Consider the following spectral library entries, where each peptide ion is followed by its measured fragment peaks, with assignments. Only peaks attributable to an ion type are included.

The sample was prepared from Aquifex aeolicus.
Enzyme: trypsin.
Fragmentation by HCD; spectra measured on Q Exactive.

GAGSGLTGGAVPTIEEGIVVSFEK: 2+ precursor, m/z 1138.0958
- 1447.766 / 999 y13
- 810.408 / 227 b11-H2O
- 711.340 / 183 b10-H2O
- 828.421 / 179 b11
- 1731.908 / 165 y17
- 1546.838 / 150 y14
- 1832.963 / 144 y18
- 425.213 / 143 b6-H2O
- 510.257 / 142 y4
- 609.326 / 119 y5
- 708.390 / 116 y6
- 526.263 / 107 b7-H2O
- 729.352 / 104 b10
- 878.501 / 77 y8
- 544.273 / 73 b7
- 1007.548 / 72 y9
- 1674.894 / 69 y16
- 415.230 / 65 a6
- 583.280 / 64 b8-H2O
- 1834.983 / 60 b21-H2O
- 443.224 / 59 b6
- 1429.762 / 52 y13-H2O
- 516.278 / 50 a7
- 1617.857 / 48 y15
- 800.427 / 45 y15-H2O++
- 640.305 / 44 b9-H2O
- 287.134 / 40 int(TGGA)
- 701.357 / 38 a10
- 1350.709 / 36 y12
- 601.291 / 35 b8
- 423.226 / 29 y3
- 658.317 / 27 b9
- 441.234 / 27 int(PTIE)
- 312.130 / 24 b5-H2O
- 1249.680 / 21 y11
- 330.139 / 20 b5
Probability correct: 99%